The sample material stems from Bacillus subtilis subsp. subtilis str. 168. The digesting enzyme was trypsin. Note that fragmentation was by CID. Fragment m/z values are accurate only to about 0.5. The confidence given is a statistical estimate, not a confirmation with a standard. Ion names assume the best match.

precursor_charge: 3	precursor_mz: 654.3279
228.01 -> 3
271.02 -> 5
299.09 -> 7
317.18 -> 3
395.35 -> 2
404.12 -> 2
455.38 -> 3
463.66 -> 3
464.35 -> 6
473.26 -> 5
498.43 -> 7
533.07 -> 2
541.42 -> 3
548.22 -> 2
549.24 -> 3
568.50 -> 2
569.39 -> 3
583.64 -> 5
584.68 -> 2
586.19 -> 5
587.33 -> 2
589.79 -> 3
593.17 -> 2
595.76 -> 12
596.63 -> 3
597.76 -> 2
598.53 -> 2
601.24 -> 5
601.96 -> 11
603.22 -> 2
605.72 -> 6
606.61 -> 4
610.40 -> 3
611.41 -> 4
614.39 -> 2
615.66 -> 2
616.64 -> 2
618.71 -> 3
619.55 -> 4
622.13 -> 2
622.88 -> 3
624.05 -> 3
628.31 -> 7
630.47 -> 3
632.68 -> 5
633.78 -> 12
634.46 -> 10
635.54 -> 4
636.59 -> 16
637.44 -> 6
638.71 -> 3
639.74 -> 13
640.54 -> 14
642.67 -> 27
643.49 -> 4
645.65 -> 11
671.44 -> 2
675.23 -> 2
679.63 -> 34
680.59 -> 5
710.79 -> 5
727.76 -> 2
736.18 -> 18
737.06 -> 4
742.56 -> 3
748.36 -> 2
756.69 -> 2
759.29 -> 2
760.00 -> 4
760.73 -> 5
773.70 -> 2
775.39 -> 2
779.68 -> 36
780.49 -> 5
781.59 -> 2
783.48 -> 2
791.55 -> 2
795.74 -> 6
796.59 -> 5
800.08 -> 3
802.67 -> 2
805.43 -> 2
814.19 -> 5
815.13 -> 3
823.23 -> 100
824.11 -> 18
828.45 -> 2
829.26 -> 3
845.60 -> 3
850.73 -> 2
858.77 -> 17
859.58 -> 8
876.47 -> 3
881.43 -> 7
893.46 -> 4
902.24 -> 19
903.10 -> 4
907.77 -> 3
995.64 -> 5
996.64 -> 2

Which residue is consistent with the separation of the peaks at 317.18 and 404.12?
Difference 86.94, in line with serine (S) (residue mass 87.03).

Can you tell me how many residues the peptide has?
Residue count: 19.

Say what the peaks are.
628.31 is y6; 679.63 is y13(2+); 736.18 is y14(2+); 779.68 is y15(2+); 823.23 is y16(2+); 858.77 is y17(2+); 902.24 is y18(2+); 317.18 is b3; 404.12 is b4; 595.76 is y18-18(3+); 601.96 is b12-18(2+) or y18(3+)

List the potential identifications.
1. [Carbamyl]-DSASSIFNGIGKIEHGASK: 85%
2. something unlisted: 15%

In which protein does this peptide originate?
Iron-sulfur cluster assembly protein SufD (sufD, O32165), residues 325 to 343.

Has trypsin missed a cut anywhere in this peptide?
Yes, 1: after K12.

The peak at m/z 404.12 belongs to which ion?
Assignment for m/z 404.12: b4, i.e. the first 4 residues (DSAS), charge 1+.